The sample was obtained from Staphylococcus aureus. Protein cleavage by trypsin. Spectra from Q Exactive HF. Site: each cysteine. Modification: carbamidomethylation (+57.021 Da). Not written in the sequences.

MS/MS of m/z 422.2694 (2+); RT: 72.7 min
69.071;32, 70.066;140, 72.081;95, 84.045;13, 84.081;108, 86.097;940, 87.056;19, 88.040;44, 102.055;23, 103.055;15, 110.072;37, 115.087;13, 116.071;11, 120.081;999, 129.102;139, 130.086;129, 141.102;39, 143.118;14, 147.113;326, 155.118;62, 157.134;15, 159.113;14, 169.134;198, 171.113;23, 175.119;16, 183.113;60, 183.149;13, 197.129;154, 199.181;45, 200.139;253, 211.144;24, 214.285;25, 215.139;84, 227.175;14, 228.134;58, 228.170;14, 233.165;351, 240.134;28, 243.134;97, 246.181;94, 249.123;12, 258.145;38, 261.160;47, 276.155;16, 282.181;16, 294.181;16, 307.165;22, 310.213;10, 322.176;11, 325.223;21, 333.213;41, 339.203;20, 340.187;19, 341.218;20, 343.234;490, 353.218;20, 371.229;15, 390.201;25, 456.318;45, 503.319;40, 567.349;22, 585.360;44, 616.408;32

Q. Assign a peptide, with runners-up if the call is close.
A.
* NILGLSVK, probability 99%

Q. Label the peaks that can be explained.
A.
mz,ion
72.081,V immonium
84.081,K-17 immonium
86.097,L/I immonium
87.056,a1
129.102,y1-18
130.086,y1-17
147.113,y1
200.139,a2
215.139,y4-17(2+)
228.134,b2
228.170,y2-18
240.134,GLS-18 internal
246.181,y2
258.145,GLS internal
333.213,y3
341.218,b3
371.229,LGLS internal
503.319,y5
616.408,y6

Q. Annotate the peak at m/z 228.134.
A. The ion b2 accounts for m/z 228.134: the first 2 residues (NI), charge 1+.

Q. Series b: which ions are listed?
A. b2 and b3.

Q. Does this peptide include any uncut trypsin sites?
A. No missed sites.